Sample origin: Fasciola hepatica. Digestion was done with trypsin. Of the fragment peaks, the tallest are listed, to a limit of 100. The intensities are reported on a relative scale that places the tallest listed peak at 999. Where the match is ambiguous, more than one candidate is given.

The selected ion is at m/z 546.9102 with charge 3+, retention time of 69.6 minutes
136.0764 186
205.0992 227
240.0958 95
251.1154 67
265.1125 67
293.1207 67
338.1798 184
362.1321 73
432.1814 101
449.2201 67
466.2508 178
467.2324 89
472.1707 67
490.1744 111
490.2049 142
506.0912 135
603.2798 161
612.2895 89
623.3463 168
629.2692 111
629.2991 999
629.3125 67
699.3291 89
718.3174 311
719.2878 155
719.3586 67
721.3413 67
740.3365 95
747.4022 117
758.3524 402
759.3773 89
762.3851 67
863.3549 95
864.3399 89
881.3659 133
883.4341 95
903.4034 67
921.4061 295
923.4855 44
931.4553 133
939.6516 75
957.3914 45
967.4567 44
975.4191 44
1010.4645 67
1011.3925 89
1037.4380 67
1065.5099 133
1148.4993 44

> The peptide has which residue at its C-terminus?
Arginine (R)

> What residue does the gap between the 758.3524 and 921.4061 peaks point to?
Observed 163.0537, residue mass 163.0633, matched to tyrosine (Y).

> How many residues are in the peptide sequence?
12 residues in total.

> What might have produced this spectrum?
* TMEQLDYEYQYR - 99%

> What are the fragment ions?
136.0764: Y immonium, 205.0992: a(2), 338.1798: y(2), 362.1321: b(3), 449.2201: y(3)-NH3, 490.2049: b(4), 603.2798: b(5), 612.2895: y(4)-NH3, 629.2991: y(4), 718.3174: b(6), 740.3365: y(5)-H2O, 758.3524: y(5), 863.3549: b(7)-H2O, 864.3399: b(7)-NH3, 881.3659: b(7), 903.4034: y(6)-H2O, 921.4061: y(6)